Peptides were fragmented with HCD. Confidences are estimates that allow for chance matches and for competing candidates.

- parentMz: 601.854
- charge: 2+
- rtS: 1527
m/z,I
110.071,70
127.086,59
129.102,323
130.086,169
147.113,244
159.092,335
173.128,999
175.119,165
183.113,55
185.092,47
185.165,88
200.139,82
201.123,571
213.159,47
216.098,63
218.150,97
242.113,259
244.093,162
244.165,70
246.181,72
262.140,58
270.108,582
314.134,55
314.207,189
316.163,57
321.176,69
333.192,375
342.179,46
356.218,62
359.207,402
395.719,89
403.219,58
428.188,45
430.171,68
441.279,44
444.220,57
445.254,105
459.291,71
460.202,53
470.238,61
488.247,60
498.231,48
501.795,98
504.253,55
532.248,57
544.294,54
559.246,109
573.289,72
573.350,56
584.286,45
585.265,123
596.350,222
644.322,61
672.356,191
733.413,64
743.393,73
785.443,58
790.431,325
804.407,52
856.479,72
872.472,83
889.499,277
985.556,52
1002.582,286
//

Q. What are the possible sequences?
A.
* TVIVGHHQLAK (confidence 0.99)

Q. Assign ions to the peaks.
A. {"y1": 147.113, "y2": 218.150, "y4": 459.291, "y5": 596.350, "y6": 733.413, "y7": 790.431, "y7++": 395.719, "y8": 889.499, "y8++": 445.254, "y9": 1002.582, "y9++": 501.795, "b2": 201.123, "b3": 314.207, "b8": 872.472, "b9": 985.556, "y1-H2O": 129.102, "y1-NH3": 130.086, "y2-H2O": 200.139, "y4-H2O": 441.279, "b2-H2O": 183.113, "a2": 173.128, "int. VI-CO": 185.165, "int. VI": 213.159, "int. GHHQ": 460.202, "imm H": 110.071}

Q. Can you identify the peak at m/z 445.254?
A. You are looking at y8++ at m/z 445.254, which corresponds to the last 8 residues (VGHHQLAK), charge 2+.

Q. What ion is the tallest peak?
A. The ion a2 gives the peak at m/z 173.128; it corresponds to the first 2 residues (TV), charge 1+, minus CO.

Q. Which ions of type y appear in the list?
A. y1, y2, y4, y5, y6, y7, y8 and y9.

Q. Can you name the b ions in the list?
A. b2, b3, b8 and b9.